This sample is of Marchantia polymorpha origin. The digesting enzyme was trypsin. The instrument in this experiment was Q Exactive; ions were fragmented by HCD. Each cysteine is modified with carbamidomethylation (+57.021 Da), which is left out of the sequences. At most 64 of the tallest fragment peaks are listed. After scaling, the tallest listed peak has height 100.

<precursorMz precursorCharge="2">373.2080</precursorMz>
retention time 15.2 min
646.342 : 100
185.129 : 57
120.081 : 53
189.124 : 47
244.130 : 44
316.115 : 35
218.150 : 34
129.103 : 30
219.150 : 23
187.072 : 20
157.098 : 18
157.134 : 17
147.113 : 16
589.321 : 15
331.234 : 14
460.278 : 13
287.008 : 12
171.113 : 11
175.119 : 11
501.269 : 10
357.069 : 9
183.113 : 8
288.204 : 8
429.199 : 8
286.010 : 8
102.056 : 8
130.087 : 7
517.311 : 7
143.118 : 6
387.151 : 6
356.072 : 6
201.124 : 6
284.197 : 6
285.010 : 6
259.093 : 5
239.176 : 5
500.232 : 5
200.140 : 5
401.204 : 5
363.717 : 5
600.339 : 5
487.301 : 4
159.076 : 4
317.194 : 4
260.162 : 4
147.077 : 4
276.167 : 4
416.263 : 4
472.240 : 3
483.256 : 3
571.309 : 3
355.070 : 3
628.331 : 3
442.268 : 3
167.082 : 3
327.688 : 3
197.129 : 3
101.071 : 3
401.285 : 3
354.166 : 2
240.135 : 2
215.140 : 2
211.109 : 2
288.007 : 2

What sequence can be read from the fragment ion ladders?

The precursor at m/z 373.2080, charge 2+, has a neutral mass of 744.401 Da.

y-ion series, C-terminus onward, starting at 19.018 (water plus a proton):
y1 147.113: +128.095 = K
y2 218.150: +71.037 = A
y3 331.234: +113.084 = L/I
y4 460.278: +129.044 = E
y5 589.321: +129.043 = E
y6 646.342: +57.021 = G
From the last y ion to the intact peptide (MH+): 99.07 = V

Matched peptide: VGEEIAK. Calculated mass: 744.402 Da. Telling L from I takes more than these masses.

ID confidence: 99%
Labelled peaks: 102.056 immonium E; 129.103 a2; 130.087 y1-NH3; 147.113 y1; 157.098 b2; 200.140 y2-H2O; 201.124 y2-NH3; 218.150 y2; 316.115 GEE internal; 331.234 y3; 429.199 GEEI internal; 442.268 y4-H2O; 460.278 y4; 571.309 y5-H2O; 589.321 y5; 628.331 y6-H2O; 646.342 y6